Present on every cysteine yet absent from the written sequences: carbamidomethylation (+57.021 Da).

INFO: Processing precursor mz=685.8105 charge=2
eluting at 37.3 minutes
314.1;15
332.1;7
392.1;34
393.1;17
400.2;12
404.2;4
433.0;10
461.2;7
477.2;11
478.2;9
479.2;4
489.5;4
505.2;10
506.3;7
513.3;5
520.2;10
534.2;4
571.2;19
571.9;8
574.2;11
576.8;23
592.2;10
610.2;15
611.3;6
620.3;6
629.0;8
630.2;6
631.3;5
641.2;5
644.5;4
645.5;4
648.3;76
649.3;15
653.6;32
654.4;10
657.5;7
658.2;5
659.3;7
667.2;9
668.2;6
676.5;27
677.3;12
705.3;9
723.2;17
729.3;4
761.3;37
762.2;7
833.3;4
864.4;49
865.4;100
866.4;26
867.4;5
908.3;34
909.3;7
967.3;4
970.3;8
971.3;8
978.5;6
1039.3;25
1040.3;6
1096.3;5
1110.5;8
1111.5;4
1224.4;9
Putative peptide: MSIMM(ox)LPM(ox)EQK (possible, 60%) or MSIM(ox)MLPM(ox)EQK (unlikely, 35%)
What each peak is (top candidate): 648.3 -> y5+ | 761.3 -> y6+ | 908.3 -> y7+ | 676.5 -> precursor-H2O++ | 1039.3 -> y8+ | 576.8 -> y9++ | 723.2 -> b6+ | 649.3 -> y5+ isotope | 314.1 -> b3-H2O+ | 610.2 -> b5+ | 520.2 -> y8++ | 705.3 -> b6-H2O+ | 1224.4 -> b10+ | 762.2 -> y6+ isotope | 909.3 -> y7+ isotope | 332.1 -> b3+ | 1040.3 -> y8+ isotope | 611.3 -> b5+ isotope | 620.3 -> y10++ | 1096.3 -> b9+ | 967.3 -> b8+ | 534.2 -> y4-NH3+ | 404.2 -> y3+

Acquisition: Sample details: run type: standard; material: synthetic tryptic peptide pool. These are CID spectra acquired on Orbitrap Fusion ETD. Fragment m/z values are accurate only to about 0.5. These are synthetic peptides, not a digest.